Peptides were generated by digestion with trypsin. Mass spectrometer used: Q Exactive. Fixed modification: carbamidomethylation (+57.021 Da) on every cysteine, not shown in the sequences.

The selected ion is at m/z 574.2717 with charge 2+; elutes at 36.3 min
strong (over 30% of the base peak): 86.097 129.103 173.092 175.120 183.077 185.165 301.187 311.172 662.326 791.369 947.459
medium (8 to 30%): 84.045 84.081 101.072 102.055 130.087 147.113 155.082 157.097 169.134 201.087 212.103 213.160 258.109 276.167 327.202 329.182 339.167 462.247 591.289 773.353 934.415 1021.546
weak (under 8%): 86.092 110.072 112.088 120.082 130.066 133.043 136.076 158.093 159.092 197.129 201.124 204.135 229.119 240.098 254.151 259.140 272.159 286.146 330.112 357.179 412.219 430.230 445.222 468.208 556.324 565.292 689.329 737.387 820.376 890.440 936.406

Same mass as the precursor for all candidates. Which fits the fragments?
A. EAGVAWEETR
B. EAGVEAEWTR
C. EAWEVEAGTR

EAGVEAEWTR, labeled B. Matched fragment ions of the b and y series: 8 for A, 11 for B and 4 for C.

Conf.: high
Matched peaks: 791.369 -> y6, 129.103 -> internal GV-28, 662.326 -> y5, 173.092 -> a2, 183.077 -> b2-18, 947.459 -> y8, 175.120 -> y1, 591.289 -> y4, 462.247 -> y3, 258.109 -> b3, 339.167 -> b4-18, 201.087 -> b2, 773.353 -> y6-18, 102.055 -> a1, 276.167 -> y2, 157.097 -> internal GV, 84.045 -> imm E-18, 329.182 -> a4, 201.124 -> internal VE-28, 890.440 -> y7, 240.098 -> b3-18, 112.088 -> imm R-17, 229.119 -> internal VE, 159.092 -> imm W, 158.093 -> y1-17, 357.179 -> b4, 259.140 -> y2-17, 445.222 -> y3-17, 468.208 -> b5-18